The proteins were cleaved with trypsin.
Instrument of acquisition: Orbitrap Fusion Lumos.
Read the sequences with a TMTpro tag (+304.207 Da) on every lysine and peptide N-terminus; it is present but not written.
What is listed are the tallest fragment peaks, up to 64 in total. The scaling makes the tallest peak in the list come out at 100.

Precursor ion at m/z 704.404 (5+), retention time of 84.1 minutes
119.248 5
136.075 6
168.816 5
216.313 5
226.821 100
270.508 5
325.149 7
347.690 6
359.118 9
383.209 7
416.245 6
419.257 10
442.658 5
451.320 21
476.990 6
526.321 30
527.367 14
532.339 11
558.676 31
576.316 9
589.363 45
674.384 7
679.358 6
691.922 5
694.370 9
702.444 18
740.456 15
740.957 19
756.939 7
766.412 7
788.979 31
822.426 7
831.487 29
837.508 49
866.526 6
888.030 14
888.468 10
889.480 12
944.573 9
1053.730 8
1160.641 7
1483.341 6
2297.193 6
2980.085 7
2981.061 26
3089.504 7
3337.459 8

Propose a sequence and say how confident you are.
NLGIELTDDQLNITPPPDVN[Deamidated]GLKK 95%

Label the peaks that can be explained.
y10²⁺: 837.508
b3: 589.363
y10³⁺: 558.676
y9²⁺: 788.979
y9³⁺: 526.321
b5: 831.487
y1: 451.320
y8²⁺ iso1: 740.957
b4: 702.444
y8²⁺: 740.456
y4²⁺: 527.367
y11²⁺: 888.030
b2: 532.339
b1: 419.257
internal-DDQ: 359.118
b6: 944.573
y4: 1053.730
b8: 1160.641
y7²⁺: 691.922

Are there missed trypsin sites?
1, namely after K23.